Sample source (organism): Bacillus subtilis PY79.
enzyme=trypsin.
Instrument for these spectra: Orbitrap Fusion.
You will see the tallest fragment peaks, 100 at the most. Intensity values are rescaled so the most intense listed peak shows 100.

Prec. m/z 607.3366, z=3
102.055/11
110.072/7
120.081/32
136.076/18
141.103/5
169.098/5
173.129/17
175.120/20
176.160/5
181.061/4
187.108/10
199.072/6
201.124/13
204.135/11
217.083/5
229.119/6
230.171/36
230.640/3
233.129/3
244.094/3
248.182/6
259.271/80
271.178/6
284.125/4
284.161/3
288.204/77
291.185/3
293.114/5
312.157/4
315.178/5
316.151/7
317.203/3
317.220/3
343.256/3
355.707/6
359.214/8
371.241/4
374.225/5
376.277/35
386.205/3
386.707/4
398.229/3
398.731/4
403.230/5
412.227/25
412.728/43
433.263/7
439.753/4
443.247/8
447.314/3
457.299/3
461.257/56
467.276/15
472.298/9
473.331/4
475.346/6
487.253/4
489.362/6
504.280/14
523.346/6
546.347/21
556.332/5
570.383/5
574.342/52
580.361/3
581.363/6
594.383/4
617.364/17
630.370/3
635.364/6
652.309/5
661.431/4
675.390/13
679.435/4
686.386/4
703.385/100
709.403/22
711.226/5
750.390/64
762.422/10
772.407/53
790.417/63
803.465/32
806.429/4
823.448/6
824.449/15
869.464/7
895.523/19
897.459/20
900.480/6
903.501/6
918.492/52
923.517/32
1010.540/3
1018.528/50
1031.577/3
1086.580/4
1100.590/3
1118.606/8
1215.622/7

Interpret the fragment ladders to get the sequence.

The 3+ precursor at m/z 607.3366 corresponds to a neutral mass of 1818.988 Da.

y ions: C-terminus first, starting mass water plus a proton (19.018):
y1 175.120: +156.102 = R
y2 288.204: +113.084 = L/I
y3 403.230: +115.026 = D
y4 504.280: +101.050 = T
y5 617.364: +113.084 = L/I
y7 803.465: +186.101 = possibly S + V
What is left from the last y ion to MH+: 1016.53 = an unresolved gap

Start at 1.007 (a proton) and follow the b series from the N-terminus:
b1 317.203: +316.196 = S with the terminal +229.16
b2 374.225: +57.022 = G
b3 461.257: +87.032 = S
b4 574.342: +113.085 = L/I
b5 703.385: +129.043 = E
b6 790.417: +87.032 = S
b7 903.501: +113.084 = L/I

Joining the ladders at b 903.501 and y 803.465: 114.04 = N

That gives [TMT6plex]-SGSLESLN[186.101]LTDLR; these steps do not settle the rest. Any L could be I.

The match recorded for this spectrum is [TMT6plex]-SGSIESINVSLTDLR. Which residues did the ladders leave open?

VS accounts for the 186.101 gap (calc. 186.100).
Its calculated mass is 1818.989 Da, and the precursor gives 1818.988.

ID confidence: high, 99%
What each peak is:
imm(E): 102.055
y1: 175.120
whole tag: 230.171
y2-NH3: 271.178
y2: 288.204
b1: 317.203
b2: 374.225
y3-NH3: 386.205
y3: 403.230
a3: 433.263
b3-H2O: 443.247
b3: 461.257
y4-NH3: 487.253
y4: 504.280
a4: 546.347
b4-H2O: 556.332
b4: 574.342
y5: 617.364
a5: 675.390
y6-H2O: 686.386
b5: 703.385
a6: 762.422
b6-H2O: 772.407
b6: 790.417
y7: 803.465
y8-NH3: 900.480
b7: 903.501
y10-NH3: 1100.590